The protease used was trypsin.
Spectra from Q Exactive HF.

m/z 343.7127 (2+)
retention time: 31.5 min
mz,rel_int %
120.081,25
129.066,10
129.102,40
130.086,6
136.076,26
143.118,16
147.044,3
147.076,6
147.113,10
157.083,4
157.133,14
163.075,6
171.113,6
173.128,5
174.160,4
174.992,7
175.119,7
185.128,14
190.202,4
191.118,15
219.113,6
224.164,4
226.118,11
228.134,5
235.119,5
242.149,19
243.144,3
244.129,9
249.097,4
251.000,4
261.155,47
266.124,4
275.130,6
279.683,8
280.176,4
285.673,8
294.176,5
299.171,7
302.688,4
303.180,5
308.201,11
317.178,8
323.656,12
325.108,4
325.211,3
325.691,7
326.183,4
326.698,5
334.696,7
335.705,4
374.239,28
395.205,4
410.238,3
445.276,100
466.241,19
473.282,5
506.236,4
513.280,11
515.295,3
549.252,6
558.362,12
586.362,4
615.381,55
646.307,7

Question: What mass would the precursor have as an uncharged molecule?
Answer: 685.411 Da, the result of (m/z minus 1.00728) times 2.

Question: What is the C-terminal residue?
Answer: Lysine [K].

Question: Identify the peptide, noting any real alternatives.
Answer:
#1 AGIALNK (99%)

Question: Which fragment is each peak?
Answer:
mz,ion
129.066,b2
129.102,y1-H2O
130.086,y1-NH3
143.118,int(GI-CO)
147.113,y1
157.133,int(IA-CO)
171.113,int(GI)
185.128,int(IA)
228.134,int(LN)
242.149,b3
243.144,y2-H2O
244.129,y2-NH3
261.155,y2
279.683,y5²⁺
299.171,int(ALN)
374.239,y3
445.276,y4
558.362,y5
615.381,y6

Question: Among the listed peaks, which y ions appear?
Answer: y1, y2, y3, y4, y5 and y6.

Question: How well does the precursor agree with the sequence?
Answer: The calculated m/z comes out at 343.7134, for an error of -2.1 ppm.